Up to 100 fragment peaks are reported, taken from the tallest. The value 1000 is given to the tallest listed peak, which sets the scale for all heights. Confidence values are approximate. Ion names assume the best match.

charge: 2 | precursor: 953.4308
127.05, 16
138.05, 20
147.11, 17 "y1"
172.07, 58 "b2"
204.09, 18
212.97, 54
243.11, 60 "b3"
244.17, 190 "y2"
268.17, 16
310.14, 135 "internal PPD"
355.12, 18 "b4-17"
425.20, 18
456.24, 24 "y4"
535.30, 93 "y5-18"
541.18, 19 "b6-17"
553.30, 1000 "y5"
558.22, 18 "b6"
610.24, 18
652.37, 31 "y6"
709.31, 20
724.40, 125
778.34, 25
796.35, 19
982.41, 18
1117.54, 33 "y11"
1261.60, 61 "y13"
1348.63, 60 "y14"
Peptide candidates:
1. GNAEDASGSGSSAYVPPDPK 0.99
PTMs: none
Molecular formula: C79H120N22O33
Calculated monoisotopic mass: 1904.8388 Da
Mass error: +4.3 ppm
Backbone bonds with an ion: 10 of 19
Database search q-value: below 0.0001
Protein match: Carboxyl-terminal protease (BruAb1_1816, Q57B53)
Position in protein: 392-411
Taxon: Brucella abortus
Precursor neutral mass: 1904.847 Da
Order not fixed by the main ion series: G1-N2, E4-A6, G8-S9, G10-Y14, P17-D18

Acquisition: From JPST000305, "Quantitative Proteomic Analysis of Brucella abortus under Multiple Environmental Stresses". The sample was obtained from Brucella abortus. Conditions of this sample: strain: 104-M; material: cells. Proteolysis: trypsin. Analysis was carried out on Q Exactive.